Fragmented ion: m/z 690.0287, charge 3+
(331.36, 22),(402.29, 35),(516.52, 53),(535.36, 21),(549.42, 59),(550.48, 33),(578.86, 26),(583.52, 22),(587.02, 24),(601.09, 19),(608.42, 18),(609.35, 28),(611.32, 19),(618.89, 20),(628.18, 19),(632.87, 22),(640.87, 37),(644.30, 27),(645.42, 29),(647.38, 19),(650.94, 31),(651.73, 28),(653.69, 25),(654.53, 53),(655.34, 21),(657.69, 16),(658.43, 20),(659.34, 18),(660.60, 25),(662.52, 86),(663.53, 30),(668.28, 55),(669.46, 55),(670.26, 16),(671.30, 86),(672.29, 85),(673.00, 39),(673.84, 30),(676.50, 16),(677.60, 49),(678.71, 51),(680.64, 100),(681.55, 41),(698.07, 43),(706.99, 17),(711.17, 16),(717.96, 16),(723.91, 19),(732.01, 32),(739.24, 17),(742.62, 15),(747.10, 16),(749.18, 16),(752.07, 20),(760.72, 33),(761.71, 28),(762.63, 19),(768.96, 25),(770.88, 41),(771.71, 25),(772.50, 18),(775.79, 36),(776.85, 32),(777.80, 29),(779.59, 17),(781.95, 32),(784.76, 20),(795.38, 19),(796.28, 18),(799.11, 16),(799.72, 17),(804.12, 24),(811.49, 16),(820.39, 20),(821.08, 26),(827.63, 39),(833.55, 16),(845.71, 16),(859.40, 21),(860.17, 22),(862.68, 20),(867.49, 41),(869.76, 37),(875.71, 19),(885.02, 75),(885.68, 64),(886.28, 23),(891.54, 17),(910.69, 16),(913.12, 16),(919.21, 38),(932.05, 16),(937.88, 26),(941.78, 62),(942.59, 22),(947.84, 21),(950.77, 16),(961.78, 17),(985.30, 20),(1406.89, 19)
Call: unknown
Observed mass: 2067.064 Da

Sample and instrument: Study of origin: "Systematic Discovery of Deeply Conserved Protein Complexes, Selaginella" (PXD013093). Species of origin: Selaginella moellendorffii. Experimental condition: run type: fraction series; material: green tissue; extract: native protein extract, size exclusion chromatography; fraction: SEC fraction 23. Cleavage enzyme: trypsin. Which instrument? Orbitrap Fusion Lumos. Fragment masses are of low resolution, good to about 0.5 m/z.